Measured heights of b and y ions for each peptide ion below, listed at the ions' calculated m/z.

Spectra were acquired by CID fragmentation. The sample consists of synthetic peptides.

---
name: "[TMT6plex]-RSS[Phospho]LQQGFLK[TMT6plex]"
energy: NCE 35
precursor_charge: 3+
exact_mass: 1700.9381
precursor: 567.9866
mz_values: [193.639,237.155,245.184,318.718,320.654,347.228,376.276,377.197,386.271,411.258,441.226,473.303,475.287,489.360,505.255,531.829,533.766,607.300,615.328,636.428,640.302,658.844,663.842,693.450,753.386,821.508,881.444,949.567,1062.651]
intensity_values: [40,30,10,30,60,10,570,150,230,40,640,140,70,690,1000,130,380,440,70,330,40,40,320,990,50,420,40,90,60]
annotation: ["b1++","b2++","y2++","y3++","b3++","y4++","y1","b4++","b1","y5++","b5++","b2","y6++","y2","b6++","y7++","b7++","b8++","y8++","y3","b3","y9++","b9++","y4","b4","y5","b5","y6","y7"]

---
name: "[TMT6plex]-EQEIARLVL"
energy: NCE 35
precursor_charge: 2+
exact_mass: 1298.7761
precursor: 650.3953
mz_values: [231.170,342.742,344.254,359.213,471.293,478.772,487.271,500.355,535.314,571.393,584.848,616.314,684.477,729.398,800.435,813.519,941.578,956.536,1069.620]
intensity_values: [30,40,30,120,50,420,70,60,480,330,1000,260,150,200,100,60,170,50,40]
annotation: ["y2","y6++","y3","b1","y8++","b6++","b2","y4","b7++","y5","b8++","b3","y6","b4","b5","y7","y8","b6","b7"]

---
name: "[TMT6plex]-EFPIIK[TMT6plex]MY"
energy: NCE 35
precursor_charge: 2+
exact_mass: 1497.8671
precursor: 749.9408
mz_values: [359.213,506.281,570.838,593.884,603.334,659.404,670.380,716.418,783.464,829.502,896.548,993.600,1140.669]
intensity_values: [400,420,20,570,70,490,240,140,160,170,60,1000,410]
annotation: ["b1","b2","y7++","b6++","b3","b7++","y3","b4","y4","b5","y5","y6","y7"]